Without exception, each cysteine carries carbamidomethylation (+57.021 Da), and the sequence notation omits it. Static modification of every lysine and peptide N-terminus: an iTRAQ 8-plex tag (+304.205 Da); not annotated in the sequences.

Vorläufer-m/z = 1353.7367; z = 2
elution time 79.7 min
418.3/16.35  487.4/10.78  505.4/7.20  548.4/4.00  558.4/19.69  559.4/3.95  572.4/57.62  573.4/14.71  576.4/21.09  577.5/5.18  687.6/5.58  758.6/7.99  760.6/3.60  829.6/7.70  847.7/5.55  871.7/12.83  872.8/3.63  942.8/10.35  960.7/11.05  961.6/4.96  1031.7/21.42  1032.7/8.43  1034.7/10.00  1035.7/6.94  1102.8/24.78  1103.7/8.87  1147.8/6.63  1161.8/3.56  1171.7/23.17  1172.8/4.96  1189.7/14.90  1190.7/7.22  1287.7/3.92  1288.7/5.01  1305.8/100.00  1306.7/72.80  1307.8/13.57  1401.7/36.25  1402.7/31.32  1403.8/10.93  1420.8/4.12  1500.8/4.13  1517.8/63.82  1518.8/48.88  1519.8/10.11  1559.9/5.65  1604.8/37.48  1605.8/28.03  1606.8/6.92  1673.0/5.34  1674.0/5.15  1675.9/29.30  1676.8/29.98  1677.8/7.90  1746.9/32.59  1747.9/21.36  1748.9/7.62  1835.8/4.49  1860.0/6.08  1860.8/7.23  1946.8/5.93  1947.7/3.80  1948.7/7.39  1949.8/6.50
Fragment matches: y5 572.4 | y6 +D 687.6 | y7 +A 758.6 | y8 +I 871.7 | y9 +Y 1034.7 | y10 +L 1147.8 | y12 +GT 1305.8 | y13 +D 1420.8 | y14 +P 1517.8 | y15 +S 1604.8 | y16 +A 1675.9 | y17 +A 1746.9 | y18 +L 1860.0 | b1 +L 418.3 | b2 +S 505.4 | b3 +A 576.4 | b5 +PS 760.6 | b7 +SL 960.7 | b8 +A 1031.7 | b9 +A 1102.8 | b10 +S 1189.7 | b12 +PD 1401.7 | b14 +GT 1559.9 | b15 +L 1673.0 | y12-H2O 1287.7 | y12-NH3 1288.7 | y14-NH3 1500.8 | b2-H2O 487.4 | b3-H2O 558.4 | b6-H2O 829.6 | b10-H2O 1171.7 | a3 548.4 | a10 1161.8 | y5 13C 573.4 | b3 13C 577.5 | y8 13C 872.8 | b7 13C 961.6 | b8 13C 1032.7 | y9 13C 1035.7 | b9 13C 1103.7 | b10-H2O 13C 1172.8 | b10 13C 1190.7 | y12 13C 1306.7 | b12 13C 1402.7 | y14 13C 1518.8 | y15 13C 1605.8 | b15 13C 1674.0 | y16 13C 1676.8 | y17 13C 1747.9
Putative peptide: LSAPSSLAASPDGTLYIADLGNIR
P(correct): 0.99
Modifications: only the fixed ones; Theoretical neutral mass: 2705.4543 Da; Precursor mass error: +1.7 ppm; Backbone bonds with an ion: 17 of 23; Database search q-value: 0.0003; Precursor neutral mass: 2705.459 Da

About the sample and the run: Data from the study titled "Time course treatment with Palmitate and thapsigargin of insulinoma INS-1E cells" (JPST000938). The sample comes from Rattus rattus. Recorded for this sample: material: INS-1E insulinoma cells; strain: INS-1E. Proteolysis was carried out with trypsin. Instrument: LTQ Orbitrap Velos, CID. Low-resolution MS/MS; allow 0.5 m/z on fragment masses.